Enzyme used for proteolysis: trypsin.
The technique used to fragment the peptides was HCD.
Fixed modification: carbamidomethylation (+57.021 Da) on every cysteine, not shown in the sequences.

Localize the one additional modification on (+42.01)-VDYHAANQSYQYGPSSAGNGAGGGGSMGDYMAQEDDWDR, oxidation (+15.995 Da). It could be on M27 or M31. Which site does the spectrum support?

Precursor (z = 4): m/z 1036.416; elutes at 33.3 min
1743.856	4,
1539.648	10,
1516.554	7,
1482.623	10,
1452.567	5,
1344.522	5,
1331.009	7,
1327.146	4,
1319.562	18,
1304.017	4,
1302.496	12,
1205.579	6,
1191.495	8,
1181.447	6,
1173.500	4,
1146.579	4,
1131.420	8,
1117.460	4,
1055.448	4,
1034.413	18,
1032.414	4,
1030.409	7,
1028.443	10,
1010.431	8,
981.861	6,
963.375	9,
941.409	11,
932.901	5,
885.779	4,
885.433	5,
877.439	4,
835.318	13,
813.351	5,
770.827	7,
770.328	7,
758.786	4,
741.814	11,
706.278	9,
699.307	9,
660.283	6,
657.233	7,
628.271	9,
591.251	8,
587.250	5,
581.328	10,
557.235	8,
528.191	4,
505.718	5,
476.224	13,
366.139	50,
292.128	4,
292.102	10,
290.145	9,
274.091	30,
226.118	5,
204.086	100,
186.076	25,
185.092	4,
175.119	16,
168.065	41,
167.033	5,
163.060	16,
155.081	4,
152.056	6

M31 is the modified position, so the peptide reads (+42.01)-VDYHAANQSYQYGPSSAGNGAGGGGSMGDYM(+15.99)AQEDDWDR. y9 at 1181.447, y10 at 1344.522 and y12 at 1516.554 will fit M31 but will not fit M27.

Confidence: 99%
Peak assignments: 155.081 internal GP; 175.119 y1; 185.092 internal PS; 290.145 y2; 292.128 internal YQ; 476.224 y3; 505.718 b9-H2O++; 557.235 b4; 587.250 b10-H2O++; 591.251 y4; 628.271 b5; 660.283 b11++; 699.307 b6; 706.278 y5; 741.814 b12++; 758.786 y12++; 770.328 b13++; 770.827 b13++ isotope; 813.351 b7; 835.318 y6; 941.409 b8; 963.375 y7; 981.861 y18++; 1010.431 b9-H2O; 1028.443 b9; 1034.413 y8; 1055.448 b20++; 1131.420 y22++; 1173.500 b10-H2O; 1181.447 y9; 1191.495 b10; 1302.496 y26++; 1319.562 b11; 1331.009 y27++; 1344.522 y10; 1452.567 y12-CH4SO; 1482.623 b12; 1516.554 y12; 1539.648 b13